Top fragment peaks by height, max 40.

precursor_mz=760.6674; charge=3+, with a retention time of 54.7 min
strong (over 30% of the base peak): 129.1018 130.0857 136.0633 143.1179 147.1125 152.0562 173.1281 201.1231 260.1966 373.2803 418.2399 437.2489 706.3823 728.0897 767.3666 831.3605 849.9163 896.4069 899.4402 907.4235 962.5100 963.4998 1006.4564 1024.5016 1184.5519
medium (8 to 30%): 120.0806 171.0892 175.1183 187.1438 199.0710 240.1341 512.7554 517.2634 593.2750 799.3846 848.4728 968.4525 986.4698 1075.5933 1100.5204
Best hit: GLS(+79.97)EDTTEETLKESFDGSVR (almost certain, 98%)
Elemental formula: C91H147N24O42P | Monoisotopic mass: 2278.9842 Da | Mass error: -1.7 ppm | Explained intensity: 35% | Neutral mass: 2278.980 Da | Order not shown by the fragments: G1-E4, T7-L11, S14-D16, G17-V19
Matched peaks: 120.0806 (immonium F); 143.1179 (a2); 175.1183 (y1); 240.1341 (b3-98); 418.2399 (y4); 512.7554 (y9^2); 767.3666 (y7); 799.3846 (y14^2); 849.9163 (y15^2); 896.4069 (y8); 907.4235 (y16^2); 1006.4564 (y18-98^2); 1024.5016 (y9)

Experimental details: Sampled organism(s): Homo sapiens. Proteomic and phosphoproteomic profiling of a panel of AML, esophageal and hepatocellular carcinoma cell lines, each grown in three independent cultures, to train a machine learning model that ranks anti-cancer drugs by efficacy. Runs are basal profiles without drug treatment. Recorded for this sample: material: cancer cell line. Cleavage enzyme: trypsin. For these measurements the instrument was Q Exactive Plus.